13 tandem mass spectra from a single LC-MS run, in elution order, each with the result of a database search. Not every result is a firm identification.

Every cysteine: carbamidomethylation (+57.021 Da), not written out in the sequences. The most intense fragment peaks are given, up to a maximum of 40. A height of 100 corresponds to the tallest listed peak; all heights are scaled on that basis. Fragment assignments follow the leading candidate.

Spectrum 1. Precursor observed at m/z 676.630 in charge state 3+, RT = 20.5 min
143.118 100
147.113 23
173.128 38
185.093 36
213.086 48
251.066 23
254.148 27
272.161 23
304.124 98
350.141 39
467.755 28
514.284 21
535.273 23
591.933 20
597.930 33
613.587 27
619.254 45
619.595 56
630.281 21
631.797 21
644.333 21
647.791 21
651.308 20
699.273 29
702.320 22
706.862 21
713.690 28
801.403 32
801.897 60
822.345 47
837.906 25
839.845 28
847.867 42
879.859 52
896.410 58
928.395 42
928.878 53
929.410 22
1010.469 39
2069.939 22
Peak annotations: [(143.118, "a2"), (147.113, "y1"), (514.284, "y4-H2O"), (647.791, "y11++"), (699.273, "internal PDGYEH"), (822.345, "y14++"), (847.867, "y15-CH4SO++"), (879.859, "y15++"), (896.410, "y8"), (928.395, "y16++"), (1010.469, "y9")]
Top candidate: GIPDGYEHM(ox)NGYGSHTFK as its M+2 isotope, 85%
Explained intensity: 33%
Bonds covered: 7 of 17

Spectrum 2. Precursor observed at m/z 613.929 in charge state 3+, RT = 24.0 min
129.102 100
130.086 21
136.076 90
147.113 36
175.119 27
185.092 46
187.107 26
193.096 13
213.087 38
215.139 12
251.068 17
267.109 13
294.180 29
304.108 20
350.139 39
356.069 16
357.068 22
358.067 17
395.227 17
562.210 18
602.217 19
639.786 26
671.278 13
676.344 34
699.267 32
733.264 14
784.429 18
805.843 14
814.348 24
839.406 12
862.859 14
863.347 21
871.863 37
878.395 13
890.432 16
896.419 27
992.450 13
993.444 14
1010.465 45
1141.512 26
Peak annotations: [(129.102, "y1-H2O"), (130.086, "y1-NH3"), (136.076, "Y immonium"), (147.113, "y1"), (185.092, "a2"), (213.087, "b2"), (267.109, "internal EH"), (294.180, "y2"), (350.139, "b6++"), (395.227, "y3"), (562.210, "b5"), (639.786, "y11++"), (671.278, "a6"), (676.344, "y6"), (699.267, "b6"), (805.843, "y14-NH3++"), (814.348, "y14++"), (839.406, "y7"), (862.859, "y15-H2O++"), (863.347, "y15-NH3++"), (871.863, "y15++"), (896.419, "y8"), (992.450, "y9-H2O"), (993.444, "y9-NH3"), (1010.465, "y9"), (1141.512, "y10")]
Top candidate: PDGYEHMNGYGSHTFK, 99%
Explained intensity: 76%
Bonds covered: 11 of 15

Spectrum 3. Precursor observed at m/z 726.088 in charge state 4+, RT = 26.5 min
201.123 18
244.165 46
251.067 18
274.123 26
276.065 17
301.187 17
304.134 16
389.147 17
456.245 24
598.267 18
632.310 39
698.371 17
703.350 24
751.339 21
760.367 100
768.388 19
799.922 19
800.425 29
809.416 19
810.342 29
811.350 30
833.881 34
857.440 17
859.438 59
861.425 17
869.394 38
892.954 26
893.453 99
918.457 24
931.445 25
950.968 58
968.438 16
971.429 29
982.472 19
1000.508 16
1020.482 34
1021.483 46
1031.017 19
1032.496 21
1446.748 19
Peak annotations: [(201.123, "b2"), (304.134, "internal M(ox)GV"), (632.310, "y6"), (703.350, "y7"), (751.339, "b14-H2O++"), (760.367, "y8"), (833.881, "b15++"), (859.438, "y9"), (869.394, "b16++"), (950.968, "y19-H2O++"), (971.429, "b18++")]
Top candidate: LSHDNDAEVSHNSIFAM(ox)GVVGAGTNNAR as its M+2 isotope, 90%
Explained intensity: 37%
Bonds covered: 8 of 27

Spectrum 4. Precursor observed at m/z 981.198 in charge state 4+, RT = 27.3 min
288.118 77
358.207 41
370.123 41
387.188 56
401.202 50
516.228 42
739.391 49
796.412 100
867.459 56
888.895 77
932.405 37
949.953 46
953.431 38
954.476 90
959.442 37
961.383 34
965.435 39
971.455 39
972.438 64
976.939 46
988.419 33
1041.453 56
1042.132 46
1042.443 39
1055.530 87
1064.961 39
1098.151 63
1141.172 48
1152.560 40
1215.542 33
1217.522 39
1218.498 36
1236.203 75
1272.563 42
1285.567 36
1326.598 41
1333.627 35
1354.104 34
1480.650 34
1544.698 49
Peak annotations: [(288.118, "internal TGE"), (358.207, "y3"), (387.188, "internal TGEV"), (401.202, "b4"), (739.391, "y6"), (796.412, "y7"), (867.459, "y8"), (932.405, "y18++"), (954.476, "y9"), (1041.453, "y29+++"), (1042.443, "b30+++"), (1055.530, "y10"), (1064.961, "y20++"), (1098.151, "y31+++"), (1141.172, "y32+++"), (1215.542, "y11"), (1236.203, "y35+++"), (1272.563, "y12"), (1544.698, "y15")]
Top candidate: ITGEVEGLTEGEHGFHVHQFGDGTNGCTSAGPHFNPK as its M+1 isotope, 75% or ITGEVEGLTEGEHGFHVHQ(deam)FGDGTNGCTSAGPHFNPK, 10%
A deamidated peptide is hard to tell from a heavier isotope of the unmodified one.

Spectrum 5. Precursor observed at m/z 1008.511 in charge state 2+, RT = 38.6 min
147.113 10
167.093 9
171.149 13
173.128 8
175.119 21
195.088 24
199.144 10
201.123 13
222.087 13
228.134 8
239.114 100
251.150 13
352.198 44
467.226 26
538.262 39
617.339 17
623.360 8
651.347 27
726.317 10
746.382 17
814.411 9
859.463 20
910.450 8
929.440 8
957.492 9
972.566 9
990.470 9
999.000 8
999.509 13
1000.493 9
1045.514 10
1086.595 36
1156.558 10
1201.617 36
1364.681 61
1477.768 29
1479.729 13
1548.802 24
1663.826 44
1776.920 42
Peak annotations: [(173.128, "internal LS-CO"), (175.119, "y1"), (201.123, "internal LS"), (228.134, "internal NL"), (239.114, "b2"), (251.150, "internal HL"), (352.198, "b3"), (467.226, "b4"), (538.262, "b5"), (617.339, "y5"), (651.347, "b6"), (746.382, "y6"), (814.411, "b7"), (859.463, "y7"), (929.440, "b8"), (957.492, "y16++"), (999.000, "precursor-H2O++"), (999.509, "precursor-NH3++"), (1086.595, "y9"), (1156.558, "b10"), (1201.617, "y10"), (1364.681, "y11"), (1477.768, "y12"), (1548.802, "y13"), (1663.826, "y14"), (1776.920, "y15")]
Top candidate: THLDALYDNLLEQNLSR as its M+1 isotope, 99%
Explained intensity: 82%
Bonds covered: 12 of 16

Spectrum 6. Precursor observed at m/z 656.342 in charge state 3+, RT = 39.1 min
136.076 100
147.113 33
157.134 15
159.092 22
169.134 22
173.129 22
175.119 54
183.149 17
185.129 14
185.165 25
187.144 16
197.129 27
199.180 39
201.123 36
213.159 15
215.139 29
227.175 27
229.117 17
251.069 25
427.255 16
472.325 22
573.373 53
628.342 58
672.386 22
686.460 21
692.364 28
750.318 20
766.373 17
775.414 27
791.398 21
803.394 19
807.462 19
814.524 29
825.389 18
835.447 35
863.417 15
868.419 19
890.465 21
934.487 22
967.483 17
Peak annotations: [(136.076, "Y immonium"), (175.119, "y1"), (472.325, "y4"), (573.373, "y5"), (686.460, "y6"), (814.524, "y8")]
Top candidate: EALSSKEDYEGAITALLR as its M+1 isotope, 90%
Explained intensity: 26%
Bonds covered: 5 of 17

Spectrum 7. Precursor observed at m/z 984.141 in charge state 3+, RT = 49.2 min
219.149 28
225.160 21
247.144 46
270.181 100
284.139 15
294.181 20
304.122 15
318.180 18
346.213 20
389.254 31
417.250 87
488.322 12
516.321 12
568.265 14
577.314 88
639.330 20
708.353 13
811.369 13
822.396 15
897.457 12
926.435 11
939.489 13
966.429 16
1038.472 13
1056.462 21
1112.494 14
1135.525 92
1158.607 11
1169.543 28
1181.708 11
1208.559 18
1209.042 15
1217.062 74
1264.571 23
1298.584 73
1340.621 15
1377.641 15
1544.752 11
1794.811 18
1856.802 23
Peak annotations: [(219.149, "internal VF-CO"), (247.144, "internal VF"), (270.181, "b3"), (284.139, "internal PW"), (294.181, "y2"), (346.213, "internal VVF"), (389.254, "a4"), (417.250, "b4"), (488.322, "a5"), (516.321, "b5"), (568.265, "y9++"), (577.314, "y4"), (639.330, "internal PISGFH"), (708.353, "y5"), (822.396, "y6"), (966.429, "y16++"), (1038.472, "y8"), (1135.525, "y9"), (1208.559, "y21-NH3++"), (1217.062, "y21++"), (1264.571, "y10"), (1377.641, "y11"), (1794.811, "y15")]
Top candidate: AVVFVPISGFHGDNMLEPSENMPWFK as its M+2 isotope, 98%
Explained intensity: 71%
Bonds covered: 13 of 25
From protein: Tr-type G domain-containing protein (PMEA_00019838, A0AAU9XBU1)
Protein positions: 187-212

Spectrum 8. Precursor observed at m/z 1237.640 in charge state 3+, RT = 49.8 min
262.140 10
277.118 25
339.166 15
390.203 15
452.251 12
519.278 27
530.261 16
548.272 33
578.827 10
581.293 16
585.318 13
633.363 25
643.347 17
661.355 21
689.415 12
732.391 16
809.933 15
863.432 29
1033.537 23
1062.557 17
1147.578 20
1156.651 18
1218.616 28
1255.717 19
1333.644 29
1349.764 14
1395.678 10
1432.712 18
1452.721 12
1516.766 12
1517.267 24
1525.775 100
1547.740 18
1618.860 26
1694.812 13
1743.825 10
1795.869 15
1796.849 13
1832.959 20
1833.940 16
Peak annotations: [(262.140, "y2"), (277.118, "b2"), (390.203, "b3"), (519.278, "y5"), (530.261, "b5-H2O"), (548.272, "b5"), (633.363, "a6"), (643.347, "b6-H2O"), (661.355, "b6"), (732.391, "y7"), (863.432, "y8"), (1033.537, "y10"), (1147.578, "y11"), (1218.616, "y12"), (1333.644, "y13"), (1349.764, "b13"), (1432.712, "y14"), (1517.267, "y29-NH3++"), (1525.775, "y29++"), (1547.740, "y15"), (1694.812, "y16"), (1795.869, "y17")]
Top candidate: FELTGIPPAPR(me)GVPQIEVTFDVDANGIMNVSAVDK, 35%

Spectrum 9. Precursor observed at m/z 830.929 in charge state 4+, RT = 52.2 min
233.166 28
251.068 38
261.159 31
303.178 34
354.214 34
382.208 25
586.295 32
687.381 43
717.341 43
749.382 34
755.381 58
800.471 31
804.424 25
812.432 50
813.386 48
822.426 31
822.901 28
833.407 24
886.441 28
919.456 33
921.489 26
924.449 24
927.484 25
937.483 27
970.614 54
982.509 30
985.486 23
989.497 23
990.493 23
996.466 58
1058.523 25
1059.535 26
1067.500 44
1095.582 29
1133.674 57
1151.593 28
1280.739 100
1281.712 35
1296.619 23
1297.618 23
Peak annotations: [(233.166, "a2"), (261.159, "b2"), (303.178, "y2"), (586.295, "y5"), (755.381, "y14++")]
Top candidate: LFTLAESLGGFESLTELPAIM(ox)THASVPADQR as its M+3 isotope, 40%

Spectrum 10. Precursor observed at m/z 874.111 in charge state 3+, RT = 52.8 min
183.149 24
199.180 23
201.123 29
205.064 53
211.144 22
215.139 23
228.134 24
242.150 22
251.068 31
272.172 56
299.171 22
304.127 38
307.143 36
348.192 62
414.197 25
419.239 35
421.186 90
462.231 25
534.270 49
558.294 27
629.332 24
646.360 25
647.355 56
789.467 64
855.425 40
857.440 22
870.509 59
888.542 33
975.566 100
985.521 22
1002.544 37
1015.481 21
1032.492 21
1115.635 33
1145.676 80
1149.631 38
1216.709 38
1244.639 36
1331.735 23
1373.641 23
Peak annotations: [(205.064, "b2"), (307.143, "y2"), (421.186, "y3"), (534.270, "y4"), (647.355, "y5"), (985.521, "y8-NH3"), (1002.544, "y8"), (1032.492, "b9")]
Top candidate: GM(ox)VWNTDLVETLELQNLLINCK as its M+1 isotope, 90%
Explained intensity: 24%
Bonds covered: 7 of 21

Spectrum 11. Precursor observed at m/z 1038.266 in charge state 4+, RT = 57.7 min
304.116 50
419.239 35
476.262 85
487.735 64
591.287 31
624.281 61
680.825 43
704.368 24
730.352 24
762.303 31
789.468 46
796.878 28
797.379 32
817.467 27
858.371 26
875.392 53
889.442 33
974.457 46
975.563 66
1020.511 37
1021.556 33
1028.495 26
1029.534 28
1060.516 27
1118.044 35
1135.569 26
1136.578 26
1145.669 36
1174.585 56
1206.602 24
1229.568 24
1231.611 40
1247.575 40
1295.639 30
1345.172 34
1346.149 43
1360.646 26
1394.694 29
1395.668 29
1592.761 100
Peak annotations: [(419.239, "y3"), (476.262, "y4"), (591.287, "y5"), (704.368, "y6"), (762.303, "b7"), (796.878, "y14++"), (797.379, "y14++ isotope"), (817.467, "y7"), (858.371, "b8-NH3"), (875.392, "b8"), (889.442, "y16++"), (974.457, "b9"), (1021.556, "y9"), (1060.516, "y19++"), (1118.044, "y20++"), (1135.569, "y10"), (1136.578, "y10 isotope"), (1174.585, "y21++"), (1229.568, "b12-H2O"), (1247.575, "b12"), (1295.639, "y23++"), (1345.172, "y24++"), (1360.646, "b13"), (1394.694, "y25++"), (1592.761, "y14")]
Top candidate: QVM(ox)DSGQLVSDALVVELIDDNLGKPECANGFLLDGFPR as its M+2 isotope, 99%
Explained intensity: 60%
Bonds covered: 19 of 37

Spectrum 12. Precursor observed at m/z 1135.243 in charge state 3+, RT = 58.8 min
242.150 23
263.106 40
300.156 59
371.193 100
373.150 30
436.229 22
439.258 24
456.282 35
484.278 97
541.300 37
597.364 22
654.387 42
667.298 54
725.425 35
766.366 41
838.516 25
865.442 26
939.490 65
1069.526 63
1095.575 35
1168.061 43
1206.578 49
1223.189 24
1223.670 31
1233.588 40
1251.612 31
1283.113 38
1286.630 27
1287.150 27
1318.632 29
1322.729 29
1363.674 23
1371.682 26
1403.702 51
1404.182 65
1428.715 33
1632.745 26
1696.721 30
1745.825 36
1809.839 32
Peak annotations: [(242.150, "internal GLA"), (300.156, "b3"), (371.193, "b4"), (436.229, "y3"), (456.282, "a5"), (484.278, "b5"), (597.364, "b6"), (654.387, "b7"), (667.298, "y5"), (766.366, "y6"), (838.516, "b9"), (865.442, "y7"), (1069.526, "y9"), (1168.061, "y20++"), (1206.578, "y10"), (1233.588, "y21++"), (1283.113, "y22++"), (1286.630, "y23-CH4SO++"), (1318.632, "y23++"), (1371.682, "y25-CH4SO++"), (1403.702, "y25++"), (1632.745, "y14-CH4SO"), (1696.721, "y14"), (1745.825, "y15-CH4SO"), (1809.839, "y15")]
Top candidate: ADIALIGLAVMGQNLILNM(ox)NDHGFVVCAFNR as its M+1 isotope, 99%
Explained intensity: 66%
Bonds covered: 17 of 30
From protein: 6-phosphogluconate dehydrogenase, decarboxylating (PMEA_00016670, A0AAU9VSZ5)
Protein positions: 22-52

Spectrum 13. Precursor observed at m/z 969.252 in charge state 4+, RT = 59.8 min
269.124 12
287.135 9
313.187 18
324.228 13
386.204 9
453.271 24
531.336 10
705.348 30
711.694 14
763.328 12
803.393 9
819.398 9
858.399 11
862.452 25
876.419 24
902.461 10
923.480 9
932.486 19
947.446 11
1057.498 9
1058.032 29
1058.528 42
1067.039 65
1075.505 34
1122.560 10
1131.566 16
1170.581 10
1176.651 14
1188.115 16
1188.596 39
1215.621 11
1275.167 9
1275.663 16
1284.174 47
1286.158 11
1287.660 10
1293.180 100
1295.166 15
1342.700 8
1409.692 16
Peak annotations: [(269.124, "b4-H2O"), (287.135, "b4"), (313.187, "internal IAQ"), (324.228, "internal PLL"), (386.204, "b5"), (453.271, "internal PLLE"), (531.336, "y4"), (705.348, "y12++"), (711.694, "y19+++"), (763.328, "b8"), (819.398, "y14++"), (858.399, "b9-H2O"), (862.452, "y23+++"), (876.419, "b9"), (923.480, "y16-H2O++"), (932.486, "y16++"), (947.446, "b10"), (1057.498, "b11-H2O"), (1058.032, "y19-H2O++"), (1058.528, "y19-NH3++"), (1067.039, "y19++"), (1075.505, "b11"), (1122.560, "y20-H2O++"), (1131.566, "y20++"), (1170.581, "b12-H2O"), (1188.115, "y21++"), (1188.596, "b12"), (1284.174, "y23-H2O++"), (1287.660, "b13"), (1293.180, "y23++"), (1342.700, "y24++"), (1409.692, "y12")]
Top candidate: AGSAVDDFIAQLVPLLEPGDIIIDGGNSEYRDSIRR as its M+2 isotope, 90%
Explained intensity: 88%
Bonds covered: 15 of 35
From protein: 6-phosphogluconate dehydrogenase, decarboxylating (PMEA_00016670, A0AAU9VSZ5)
Protein positions: 95-130

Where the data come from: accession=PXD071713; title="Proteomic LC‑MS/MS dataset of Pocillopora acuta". This one is from Pocillopora acuta. Pools of 10 larvae extracted with TFA and neutralised with Tris, reduced (TCEP), alkylated (chloroacetamide), trypsin-digested and C18-desalted. NanoLC on CSH C18 with a 45 min gradient, Q Exactive HF, positive ESI, Top20 DDA. Experimental condition: material: whole larvae (pool of 10); time: stage 4 settler. Enzyme: trypsin. Fragmentation by HCD; spectra measured on Q Exactive HF.